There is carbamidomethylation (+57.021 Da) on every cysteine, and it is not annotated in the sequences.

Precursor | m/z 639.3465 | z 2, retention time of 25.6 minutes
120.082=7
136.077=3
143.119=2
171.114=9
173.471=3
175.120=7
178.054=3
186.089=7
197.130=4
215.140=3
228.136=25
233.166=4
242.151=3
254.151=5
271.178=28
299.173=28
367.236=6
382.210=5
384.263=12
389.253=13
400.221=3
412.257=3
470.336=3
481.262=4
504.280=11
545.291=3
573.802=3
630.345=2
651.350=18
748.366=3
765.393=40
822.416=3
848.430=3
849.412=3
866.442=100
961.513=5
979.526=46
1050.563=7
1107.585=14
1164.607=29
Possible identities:
- LGGALTNFDTIR | high
Modifications: none
Mass error: +0.7 ppm
Bond coverage: 10 of 11
Source protein: Small ribosomal subunit protein uS2 (rpsB, Q1Q2J5)
Protein positions: 97-108
Observed mass: 1276.678 Da
Labelled peaks:
  120.082 F immonium
  143.119 a2
  171.114 b2
  175.120 y1
  186.089 GGA internal
  197.130 LT-H2O internal
  215.140 LT internal
  228.136 b3
  242.151 GAL internal
  271.178 y2-NH3
  299.173 b4
  384.263 a5
  389.253 y3
  400.221 ALTN internal
  412.257 b5
  481.262 y8-H2O 2+
  504.280 y4
  545.291 y10-H2O 2+
  573.802 y11-H2O 2+
  630.345 precursor-H2O 2+
  651.350 y5
  748.366 y6-NH3
  765.393 y6
  848.430 y7-H2O
  849.412 y7-NH3
  866.442 y7
  961.513 y8-H2O
  979.526 y8
  1050.563 y9
  1107.585 y10
  1164.607 y11

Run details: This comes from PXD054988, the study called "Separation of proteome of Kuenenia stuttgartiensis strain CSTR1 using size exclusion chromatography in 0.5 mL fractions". Sampled organism(s): Candidatus Kuenenia stuttgartensis. Conditions of this sample: run type: fraction series; strain: CSTR1; material: cell extract; extract: size exclusion fraction F3 (0.5 mL); fraction: F3. Cleaved with trypsin. Acquisition: HCD on Orbitrap Fusion.